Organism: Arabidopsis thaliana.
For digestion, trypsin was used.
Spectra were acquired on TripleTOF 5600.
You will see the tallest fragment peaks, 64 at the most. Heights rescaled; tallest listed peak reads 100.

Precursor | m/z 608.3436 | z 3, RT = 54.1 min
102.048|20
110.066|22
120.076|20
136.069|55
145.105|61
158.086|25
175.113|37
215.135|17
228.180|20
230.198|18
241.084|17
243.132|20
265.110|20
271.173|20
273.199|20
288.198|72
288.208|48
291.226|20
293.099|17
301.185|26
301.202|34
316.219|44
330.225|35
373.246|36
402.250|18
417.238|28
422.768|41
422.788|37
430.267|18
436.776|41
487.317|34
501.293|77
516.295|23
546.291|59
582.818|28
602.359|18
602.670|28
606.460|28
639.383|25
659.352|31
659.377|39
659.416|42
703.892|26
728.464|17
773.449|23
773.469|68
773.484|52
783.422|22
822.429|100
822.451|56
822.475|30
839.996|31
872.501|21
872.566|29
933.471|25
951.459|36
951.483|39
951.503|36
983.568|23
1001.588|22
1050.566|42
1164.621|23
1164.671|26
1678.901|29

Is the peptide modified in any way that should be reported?
Yes, report an iTRAQ 4-plex tag on the N-terminus and an iTRAQ 4-plex tag on K2.

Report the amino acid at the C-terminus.
R, that is, arginine.

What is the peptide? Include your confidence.
  (itraq4)-LK(itraq4)ENVEYLEELR - 99%

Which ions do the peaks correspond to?
230.198 [a1]; 243.132 [LE internal]; 271.173 [y2-NH3]; 288.198 [y2]; 330.225 [b3^2]; 402.250 [K(itraq4)E internal]; 417.238 [y3]; 436.776 [b5^2]; 501.293 [b6^2]; 546.291 [y4]; 582.818 [b7^2]; 602.670 [parent-NH3^3]; 639.383 [b8^2]; 659.377 [y5]; 703.892 [b9^2]; 773.469 [b4]; 783.422 [y11^2]; 822.429 [y6]; 933.471 [y7-H2O]; 951.483 [y7]; 983.568 [b6-H2O]; 1001.588 [b6]; 1050.566 [y8]; 1164.671 [b7]

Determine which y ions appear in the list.
y2, y3, y4, y5, y6, y7, y8 and y11.

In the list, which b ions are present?
b3, b4, b5, b6, b7, b8 and b9.